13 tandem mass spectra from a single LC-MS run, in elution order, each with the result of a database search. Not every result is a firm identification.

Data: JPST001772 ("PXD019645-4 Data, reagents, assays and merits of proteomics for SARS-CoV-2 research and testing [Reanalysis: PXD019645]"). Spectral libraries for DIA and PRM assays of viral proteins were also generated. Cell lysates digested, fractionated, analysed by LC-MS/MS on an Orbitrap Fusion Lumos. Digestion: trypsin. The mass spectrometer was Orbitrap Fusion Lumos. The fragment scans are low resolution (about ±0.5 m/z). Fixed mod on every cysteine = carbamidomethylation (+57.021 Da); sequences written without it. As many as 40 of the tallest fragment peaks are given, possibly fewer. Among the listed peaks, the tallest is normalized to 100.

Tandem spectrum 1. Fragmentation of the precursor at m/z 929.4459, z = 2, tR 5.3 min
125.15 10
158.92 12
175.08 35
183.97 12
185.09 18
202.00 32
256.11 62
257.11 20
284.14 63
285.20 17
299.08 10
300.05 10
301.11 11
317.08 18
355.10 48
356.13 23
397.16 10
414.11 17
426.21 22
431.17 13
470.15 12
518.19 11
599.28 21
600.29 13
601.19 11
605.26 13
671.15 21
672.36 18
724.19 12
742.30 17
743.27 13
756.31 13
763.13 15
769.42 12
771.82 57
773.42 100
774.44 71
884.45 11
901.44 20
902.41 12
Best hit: NSDPWAASQQPASSAGKR, near certain
Theoretical neutral mass: 1856.8765 Da
Backbone bonds with an ion: 11 of 17
Observed mass: 1856.877 Da
Order not shown by the fragments: N1-S2, W5-A6, S8-Q9, P11-A12, A15-K17
Fragment assignments: [(158.92, "immonium W"), (175.08, "y1"), (183.97, "b2-H2O"), (185.09, "b2-NH3"), (202.00, "b2"), (299.08, "b3-H2O"), (300.05, "b3-NH3"), (317.08, "b3"), (397.16, "b4-NH3"), (414.11, "b4"), (431.17, "y4"), (518.19, "y5"), (605.26, "y6"), (671.15, "b6"), (724.19, "b7-H2O"), (742.30, "b7"), (756.31, "y8-NH3"), (771.82, "y15++"), (773.42, "y8"), (884.45, "y9-NH3"), (901.44, "y9"), (902.41, "y9 isotope")]

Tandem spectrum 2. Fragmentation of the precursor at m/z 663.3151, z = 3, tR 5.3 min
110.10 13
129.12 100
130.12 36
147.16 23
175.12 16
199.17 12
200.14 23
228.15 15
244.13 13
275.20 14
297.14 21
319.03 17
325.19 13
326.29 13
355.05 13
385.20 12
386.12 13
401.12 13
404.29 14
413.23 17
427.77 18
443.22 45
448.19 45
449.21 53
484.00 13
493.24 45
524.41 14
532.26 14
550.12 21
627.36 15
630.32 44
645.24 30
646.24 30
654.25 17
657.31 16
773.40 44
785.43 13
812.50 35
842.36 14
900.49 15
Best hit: KAQDPSSAGCDQIHGAFAK, near certain
Theoretical neutral mass: 1986.9218 Da
Backbone bonds with an ion: 9 of 18
Observed mass: 1986.923 Da
Order not shown by the fragments: K1-A2, Q3-D4, P5-S6, S7-A8, C10-I13, G15-A16, F17-A18
Fragment assignments: [(110.10, "immonium H"), (129.12, "y1-H2O"), (147.16, "y1"), (200.14, "b2"), (443.22, "b4"), (493.24, "y5"), (627.36, "b6"), (630.32, "y6"), (657.31, "precursor-H2O+++"), (773.40, "y15++"), (785.43, "b8"), (812.50, "b16++"), (842.36, "b9")]

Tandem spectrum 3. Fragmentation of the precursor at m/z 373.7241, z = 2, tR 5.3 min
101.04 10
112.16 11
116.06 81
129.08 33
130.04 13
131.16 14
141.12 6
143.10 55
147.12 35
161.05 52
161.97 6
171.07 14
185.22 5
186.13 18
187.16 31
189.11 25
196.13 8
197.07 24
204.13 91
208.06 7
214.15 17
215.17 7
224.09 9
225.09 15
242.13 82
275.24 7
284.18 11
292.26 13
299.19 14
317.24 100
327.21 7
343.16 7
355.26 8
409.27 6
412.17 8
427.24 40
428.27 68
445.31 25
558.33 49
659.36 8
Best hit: STLQIGK, near certain
Theoretical neutral mass: 745.4334 Da
Backbone bonds with an ion: 6 of 6
Observed mass: 745.434 Da
Order not shown by the fragments: none
Fragment assignments: [(129.08, "y1-H2O"), (147.12, "y1"), (161.05, "a2"), (171.07, "b2-H2O"), (186.13, "y2-H2O"), (187.16, "y2-NH3"), (189.11, "b2"), (204.13, "y2"), (284.18, "b3-H2O"), (299.19, "y3-H2O"), (317.24, "y3"), (412.17, "b4-H2O"), (445.31, "y4"), (558.33, "y5"), (659.36, "y6")]

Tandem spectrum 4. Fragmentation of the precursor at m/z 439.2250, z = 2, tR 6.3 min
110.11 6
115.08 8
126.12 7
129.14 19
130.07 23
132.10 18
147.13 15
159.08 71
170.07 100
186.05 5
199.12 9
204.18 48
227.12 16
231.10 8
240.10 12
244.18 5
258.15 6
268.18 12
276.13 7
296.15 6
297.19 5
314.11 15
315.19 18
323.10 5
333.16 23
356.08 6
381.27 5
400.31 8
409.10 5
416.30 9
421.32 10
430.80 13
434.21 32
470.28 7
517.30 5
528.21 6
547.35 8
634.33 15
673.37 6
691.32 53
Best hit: WGSLTEGK, near certain
Theoretical neutral mass: 876.4341 Da
Backbone bonds with an ion: 7 of 7
Observed mass: 876.435 Da
Order not shown by the fragments: none
Fragment assignments: [(129.14, "y1-H2O"), (130.07, "y1-NH3"), (147.13, "y1"), (186.05, "y2-H2O"), (204.18, "y2"), (227.12, "b2-NH3"), (244.18, "b2"), (314.11, "b3-NH3"), (315.19, "y3-H2O"), (333.16, "y3"), (416.30, "y4-H2O or a4"), (434.21, "y4"), (517.30, "a5"), (528.21, "b5-NH3"), (547.35, "y5"), (634.33, "y6"), (673.37, "y7-H2O"), (691.32, "y7")]

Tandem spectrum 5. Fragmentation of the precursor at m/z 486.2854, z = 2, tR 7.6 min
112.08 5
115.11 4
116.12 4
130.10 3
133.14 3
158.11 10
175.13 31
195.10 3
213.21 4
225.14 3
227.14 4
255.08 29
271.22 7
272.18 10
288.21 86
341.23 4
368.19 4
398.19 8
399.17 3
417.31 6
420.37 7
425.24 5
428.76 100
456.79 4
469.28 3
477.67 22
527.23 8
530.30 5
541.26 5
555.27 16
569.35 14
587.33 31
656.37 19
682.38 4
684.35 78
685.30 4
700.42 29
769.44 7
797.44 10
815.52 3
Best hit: DRLGLEIR, near certain
Theoretical neutral mass: 970.5560 Da
Backbone bonds with an ion: 7 of 7
Observed mass: 970.556 Da
Order not shown by the fragments: none
Fragment assignments: [(158.11, "y1-NH3"), (175.13, "y1"), (255.08, "b2-NH3"), (271.22, "y2-NH3"), (272.18, "b2"), (288.21, "y2"), (368.19, "b3-NH3"), (417.31, "y3"), (425.24, "b4-NH3"), (428.76, "y7++"), (530.30, "y4"), (555.27, "b5"), (569.35, "y5-H2O"), (587.33, "y5"), (656.37, "a6"), (682.38, "y6-H2O"), (684.35, "b6"), (685.30, "b6 isotope"), (700.42, "y6"), (769.44, "a7"), (797.44, "b7")]

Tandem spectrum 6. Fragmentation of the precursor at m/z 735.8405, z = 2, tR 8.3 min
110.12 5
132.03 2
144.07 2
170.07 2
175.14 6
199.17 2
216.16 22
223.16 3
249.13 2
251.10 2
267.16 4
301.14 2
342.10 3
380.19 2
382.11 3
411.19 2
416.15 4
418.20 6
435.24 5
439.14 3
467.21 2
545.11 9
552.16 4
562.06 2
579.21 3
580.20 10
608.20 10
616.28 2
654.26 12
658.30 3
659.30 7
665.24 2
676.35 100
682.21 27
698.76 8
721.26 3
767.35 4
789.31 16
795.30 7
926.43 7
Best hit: unknown
Observed mass: 1469.666 Da

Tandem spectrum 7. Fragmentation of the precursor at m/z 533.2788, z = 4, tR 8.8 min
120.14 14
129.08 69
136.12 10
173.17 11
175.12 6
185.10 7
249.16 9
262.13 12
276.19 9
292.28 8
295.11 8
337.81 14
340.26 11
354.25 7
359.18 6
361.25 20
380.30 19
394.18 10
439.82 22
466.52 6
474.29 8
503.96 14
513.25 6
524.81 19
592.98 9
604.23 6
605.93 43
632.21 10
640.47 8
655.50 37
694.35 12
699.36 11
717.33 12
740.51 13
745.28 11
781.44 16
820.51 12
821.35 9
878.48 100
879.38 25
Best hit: NPAAHCGLVGFKPSYGLVSR, near certain
Theoretical neutral mass: 2129.0840 Da
Backbone bonds with an ion: 13 of 19
Observed mass: 2129.086 Da
Order not shown by the fragments: N1-P2, H5-C6, G7-L8, G10-F11, Y15-G16
Fragment assignments: [(120.14, "immonium F"), (136.12, "immonium Y"), (175.12, "y1"), (262.13, "y2"), (354.25, "b4"), (361.25, "y3"), (439.82, "y8++"), (474.29, "y4"), (503.96, "y9++"), (513.25, "y5-H2O"), (592.98, "y16+++"), (605.93, "y11++"), (640.47, "y18+++"), (655.50, "y12++"), (694.35, "y6"), (740.51, "y14++"), (781.44, "y7"), (878.48, "y8"), (879.38, "y8 isotope")]

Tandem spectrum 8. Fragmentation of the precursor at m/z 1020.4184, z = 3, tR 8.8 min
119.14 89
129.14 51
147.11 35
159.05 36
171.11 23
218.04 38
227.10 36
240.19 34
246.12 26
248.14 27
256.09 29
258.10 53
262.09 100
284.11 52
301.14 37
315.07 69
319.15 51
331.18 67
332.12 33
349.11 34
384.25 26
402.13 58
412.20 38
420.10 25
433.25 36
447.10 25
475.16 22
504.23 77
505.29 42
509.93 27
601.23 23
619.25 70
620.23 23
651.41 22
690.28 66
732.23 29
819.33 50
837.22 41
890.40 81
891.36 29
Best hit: TCSASPGCCGSMMGQDAPWKAEADAGGTAK, near certain
Theoretical neutral mass: 3058.2347 Da
Backbone bonds with an ion: 15 of 29
Observed mass: 3058.233 Da
Order not shown by the fragments: T1-C2, S5-M13, G14-A17, P18-W19
Fragment assignments: [(147.11, "y1"), (159.05, "immonium W"), (218.04, "y2"), (262.09, "b2"), (319.15, "y3"), (349.11, "b3"), (402.13, "b4-H2O"), (420.10, "b4"), (433.25, "y5"), (504.23, "y6"), (509.93, "y11++"), (601.23, "y7-H2O"), (619.25, "y7"), (620.23, "y7 isotope"), (651.41, "y13++"), (690.28, "y8"), (819.33, "y9"), (837.22, "y17++"), (890.40, "y10"), (891.36, "y10 isotope")]

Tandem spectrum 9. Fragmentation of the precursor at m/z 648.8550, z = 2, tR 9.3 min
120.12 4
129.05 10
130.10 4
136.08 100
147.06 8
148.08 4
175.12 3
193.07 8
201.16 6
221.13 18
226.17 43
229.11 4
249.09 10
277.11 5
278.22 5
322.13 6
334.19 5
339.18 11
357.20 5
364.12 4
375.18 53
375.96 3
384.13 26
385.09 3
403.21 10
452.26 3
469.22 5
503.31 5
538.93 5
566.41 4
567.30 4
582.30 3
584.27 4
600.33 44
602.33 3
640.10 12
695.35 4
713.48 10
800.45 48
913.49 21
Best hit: YGYLSLPKPMK, near certain
Theoretical neutral mass: 1295.6948 Da
Backbone bonds with an ion: 9 of 10
Observed mass: 1295.695 Da
Order not shown by the fragments: Y1-G2
Fragment assignments: [(129.05, "y1-H2O"), (147.06, "y1"), (193.07, "a2"), (221.13, "b2"), (278.22, "y2"), (375.18, "y3"), (384.13, "b3"), (385.09, "b3 isotope"), (469.22, "a4"), (503.31, "y4"), (538.93, "y9++"), (582.30, "y5-H2O"), (584.27, "b5"), (600.33, "y5"), (640.10, "precursor-H2O++"), (713.48, "y6"), (800.45, "y7"), (913.49, "y8")]

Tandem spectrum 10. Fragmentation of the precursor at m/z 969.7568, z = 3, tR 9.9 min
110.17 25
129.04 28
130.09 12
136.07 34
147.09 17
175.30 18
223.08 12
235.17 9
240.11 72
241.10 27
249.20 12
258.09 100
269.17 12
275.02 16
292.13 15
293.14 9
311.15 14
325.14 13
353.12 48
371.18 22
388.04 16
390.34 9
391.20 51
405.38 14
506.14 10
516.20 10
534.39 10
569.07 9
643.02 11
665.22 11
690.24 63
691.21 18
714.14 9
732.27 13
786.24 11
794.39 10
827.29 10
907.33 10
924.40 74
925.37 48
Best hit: EQLYQQAMEEAAWHHMPHPSDSER, very likely
Theoretical neutral mass: 2906.2501 Da
Backbone bonds with an ion: 8 of 23
Observed mass: 2906.249 Da
Order not shown by the fragments: E1-Q2, Q5-M16, P19-S20, S22-R24
Fragment assignments: [(110.17, "immonium H"), (136.07, "immonium Y"), (240.11, "b2-H2O"), (258.09, "b2"), (353.12, "b3-H2O"), (371.18, "b3"), (391.20, "y3"), (506.14, "y4"), (516.20, "b4-H2O"), (534.39, "b4"), (690.24, "y6"), (691.21, "y6 isotope"), (827.29, "y7"), (924.40, "y8"), (925.37, "y8 isotope")]

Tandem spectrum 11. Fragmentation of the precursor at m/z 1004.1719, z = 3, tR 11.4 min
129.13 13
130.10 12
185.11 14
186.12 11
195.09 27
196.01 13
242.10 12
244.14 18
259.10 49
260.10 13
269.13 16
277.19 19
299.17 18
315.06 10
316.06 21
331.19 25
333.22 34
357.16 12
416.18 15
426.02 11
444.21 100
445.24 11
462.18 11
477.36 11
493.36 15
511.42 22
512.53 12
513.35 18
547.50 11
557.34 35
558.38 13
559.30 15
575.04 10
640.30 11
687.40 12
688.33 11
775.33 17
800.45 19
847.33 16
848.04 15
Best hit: EM[Oxidation]GQLIVQSAEDPEKSESHVIQDIALK, very likely
Theoretical neutral mass: 3009.4965 Da
Backbone bonds with an ion: 8 of 26
Observed mass: 3009.494 Da
Order not shown by the fragments: E1-M2, G3-Q4, L5-D12, P13-V20, A25-K27
Fragment assignments: [(242.10, "y2-H2O"), (259.10, "b2-H2O"), (277.19, "b2"), (316.06, "b3-H2O"), (331.19, "y3"), (444.21, "y4"), (445.24, "y4 isotope"), (462.18, "b4"), (559.30, "y5"), (687.40, "y6"), (775.33, "y21+++ or b21+++"), (800.45, "y7"), (847.33, "y15++")]

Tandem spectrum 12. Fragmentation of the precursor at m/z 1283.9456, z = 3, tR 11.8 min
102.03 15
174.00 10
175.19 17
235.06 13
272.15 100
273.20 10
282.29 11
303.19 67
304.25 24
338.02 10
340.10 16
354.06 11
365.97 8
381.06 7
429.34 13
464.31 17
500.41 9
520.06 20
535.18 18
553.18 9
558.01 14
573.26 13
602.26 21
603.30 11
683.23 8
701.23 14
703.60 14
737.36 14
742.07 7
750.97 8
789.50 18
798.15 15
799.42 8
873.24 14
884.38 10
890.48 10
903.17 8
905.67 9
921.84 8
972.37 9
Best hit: [Acetyl]-MEPPSCIQDEPFPHPLEPEPGVSAQPGPGKPSDKR, very likely
Theoretical neutral mass: 3848.8138 Da
Backbone bonds with an ion: 9 of 34
Observed mass: 3848.815 Da
Order not shown by the fragments: E2-I7, Q8-E19, P20-Q25, P26-G27, P28-G29, P31-D33
Fragment assignments: [(174.00, "b1"), (175.19, "y1"), (303.19, "y2"), (365.97, "y6++"), (429.34, "b7++"), (520.06, "y10++"), (602.26, "y5"), (603.30, "y5 isotope"), (789.50, "y16++"), (884.38, "y8")]

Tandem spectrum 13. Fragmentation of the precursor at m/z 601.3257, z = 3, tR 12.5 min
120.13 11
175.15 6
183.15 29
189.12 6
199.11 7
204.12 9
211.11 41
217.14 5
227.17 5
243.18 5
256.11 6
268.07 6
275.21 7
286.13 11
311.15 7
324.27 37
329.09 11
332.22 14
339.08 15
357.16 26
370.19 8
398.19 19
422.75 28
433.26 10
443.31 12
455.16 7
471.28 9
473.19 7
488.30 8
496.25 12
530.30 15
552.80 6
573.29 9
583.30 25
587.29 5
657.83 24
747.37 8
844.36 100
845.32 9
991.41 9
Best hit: ESSALPLLFPCGNLKR, near certain
Theoretical neutral mass: 1800.9556 Da
Backbone bonds with an ion: 9 of 15
Observed mass: 1800.955 Da
Order not shown by the fragments: E1-S2, S3-L5, P6-L7, N13-K15
Fragment assignments: [(120.13, "immonium F"), (175.15, "y1"), (189.12, "a2"), (199.11, "b2-H2O"), (217.14, "b2"), (286.13, "b3-H2O or y2-NH3"), (357.16, "b4-H2O"), (398.19, "y3-H2O"), (422.75, "y7++"), (488.30, "b5"), (496.25, "y8++"), (530.30, "y4"), (552.80, "y9++"), (587.29, "y5"), (657.83, "y11++"), (747.37, "y6"), (844.36, "y7"), (845.32, "y7 isotope"), (991.41, "y8")]